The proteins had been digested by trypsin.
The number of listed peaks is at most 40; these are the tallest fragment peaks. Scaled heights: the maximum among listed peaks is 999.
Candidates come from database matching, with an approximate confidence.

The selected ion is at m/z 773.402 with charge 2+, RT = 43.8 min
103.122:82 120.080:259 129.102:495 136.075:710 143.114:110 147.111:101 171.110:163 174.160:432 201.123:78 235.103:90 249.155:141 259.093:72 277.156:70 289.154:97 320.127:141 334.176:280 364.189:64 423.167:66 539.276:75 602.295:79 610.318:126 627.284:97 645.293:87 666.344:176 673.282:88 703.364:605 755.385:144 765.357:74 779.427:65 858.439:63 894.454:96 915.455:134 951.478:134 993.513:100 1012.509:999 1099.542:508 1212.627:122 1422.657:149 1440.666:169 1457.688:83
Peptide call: VAYLSPGTFAQYTK - 99%
PTMs: none; Molecular formula: C73H108N16O21; Explained intensity: 57%; Bonds covered: 9 of 13; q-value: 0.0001; Precursor neutral mass: 1544.789 Da
Labelled peaks: 120.080 (F immonium); 129.102 (y_1-H2O); 136.075 (Y immonium); 147.111 (y_1); 171.110 (b_2); 201.123 (int LS); 277.156 (int YL); 334.176 (b_3); 364.189 (int YLS); 539.276 (y_4); 602.295 (int PGTFAQ); 610.318 (y_5); 858.439 (y_7); 915.455 (y_8); 1012.509 (y_9); 1099.542 (y_10); 1212.627 (y_11)